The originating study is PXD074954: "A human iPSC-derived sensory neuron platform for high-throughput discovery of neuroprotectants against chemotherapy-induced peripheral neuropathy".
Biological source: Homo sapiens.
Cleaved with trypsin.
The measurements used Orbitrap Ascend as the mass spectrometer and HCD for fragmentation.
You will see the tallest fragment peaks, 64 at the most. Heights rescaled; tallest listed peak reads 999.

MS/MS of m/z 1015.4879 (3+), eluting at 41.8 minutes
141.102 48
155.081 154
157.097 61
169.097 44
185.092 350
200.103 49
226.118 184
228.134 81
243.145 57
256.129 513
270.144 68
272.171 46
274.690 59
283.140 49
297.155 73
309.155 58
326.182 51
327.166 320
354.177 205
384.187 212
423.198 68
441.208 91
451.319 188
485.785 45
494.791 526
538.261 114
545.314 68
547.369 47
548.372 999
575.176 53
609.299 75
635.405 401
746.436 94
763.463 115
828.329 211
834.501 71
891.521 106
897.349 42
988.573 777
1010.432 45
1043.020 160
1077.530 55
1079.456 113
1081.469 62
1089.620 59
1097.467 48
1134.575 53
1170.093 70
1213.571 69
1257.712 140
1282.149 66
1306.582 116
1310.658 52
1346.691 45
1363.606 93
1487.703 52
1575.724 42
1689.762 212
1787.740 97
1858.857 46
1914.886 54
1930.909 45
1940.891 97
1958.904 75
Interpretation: (ac)-AAAAGPGAALS(ph)PRPC(cam)DSDPATPGAQSPK(tmtpro)
Probability correct: 98%
Mods: acetylation on the N-terminus, phosphorylation on S11, carbamidomethylation on C15 and a TMTpro tag on K28
Mass error: +0.8 ppm
Explained intensity: 84%
Backbone bonds with an ion: 17 of 27
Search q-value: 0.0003
Protein: PHD finger protein 10 (PHF10, Q8WUB8)
Residues: 2-29
Precursor neutral mass: 3043.442 Da
Peak labels: 141.102 is PA-CO internal, 155.081 is GP internal, 157.097 is a2, 169.097 is PA internal, 185.092 is b2, 200.103 is AQ internal, 226.118 is AGP internal, 228.134 is a3, 256.129 is b3, 270.144 is PAT internal, 274.690 is y2++, 283.140 is AGPG internal, 297.155 is AAGP internal, 309.155 is b4-H2O, 327.166 is b4, 354.177 is PGAQ internal, 384.187 is b5, 441.208 is PGAQS internal, 451.319 is y1, 485.785 is y7-H2O++, 494.791 is y7++, 538.261 is b7, 545.314 is y8++, 548.372 is y2, 575.176 is PC(cam)DSD internal, 609.299 is b8, 635.405 is y3, 746.436 is y4-NH3, 763.463 is y4, 834.501 is y5, 891.521 is y6, 988.573 is y7, 1043.020 is y17++, 1077.530 is y18-H3PO4++, 1089.620 is y8, 1097.467 is b23-NH3++, 1213.571 is b13, 1257.712 is y10, 1282.149 is y23-H3PO4++, 1310.658 is y24-H3PO4++, 1487.703 is b16-H3PO4, 1689.762 is b18-H3PO4, 1787.740 is b18, 1958.904 is b21-H3PO4